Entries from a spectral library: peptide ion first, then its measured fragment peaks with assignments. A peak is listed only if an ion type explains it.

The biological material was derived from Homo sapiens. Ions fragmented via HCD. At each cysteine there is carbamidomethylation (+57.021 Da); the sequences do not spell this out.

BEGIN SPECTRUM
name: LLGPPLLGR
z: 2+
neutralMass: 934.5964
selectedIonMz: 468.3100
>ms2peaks
709.4424/100 (y7)
199.1823/44 (a2)
555.3660/41 (y5)
326.7133/30 (y6++)
652.4193/17 (y6)
227.1775/15 (b2)
175.1206/14 (y1)
127.0878/11 (int GP-CO)
155.0829/9 (int GP)
345.2271/5 (y3)
278.1877/5 (y5++)
458.3133/5 (y4)
355.2247/4 (y7++)
284.2005/2 (b3)
232.1418/2 (y2)
478.3092/2 (b5)
END SPECTRUM
Probability: 99%